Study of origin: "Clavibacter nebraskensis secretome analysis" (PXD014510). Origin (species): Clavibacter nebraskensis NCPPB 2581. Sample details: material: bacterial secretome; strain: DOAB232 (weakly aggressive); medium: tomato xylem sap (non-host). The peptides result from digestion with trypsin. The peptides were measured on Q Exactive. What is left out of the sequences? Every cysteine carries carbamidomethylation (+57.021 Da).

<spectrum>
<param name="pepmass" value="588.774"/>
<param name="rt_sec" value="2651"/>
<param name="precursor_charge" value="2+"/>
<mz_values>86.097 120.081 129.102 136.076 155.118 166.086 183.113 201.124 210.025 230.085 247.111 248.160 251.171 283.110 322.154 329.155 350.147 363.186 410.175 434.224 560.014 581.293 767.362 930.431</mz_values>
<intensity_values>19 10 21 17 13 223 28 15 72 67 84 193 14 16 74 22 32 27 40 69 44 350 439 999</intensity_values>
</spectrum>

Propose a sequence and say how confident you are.
VM[Oxidation]YWFADTK (99%)

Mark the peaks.
- y7, 930.431
- y6, 767.362
- y5, 581.293
- y2, 248.160
- b2, 247.111
- YW-28 internal, 322.154
- y4, 434.224
- b3, 410.175
- YW internal, 350.147
- b2-64, 183.113
- y3, 363.186
- y1-18, 129.102
- imm. Y, 136.076
- imm. F, 120.081

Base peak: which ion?
Peak at m/z 930.431, assigned y7: the last 7 residues (YWFADTK), charge 1+.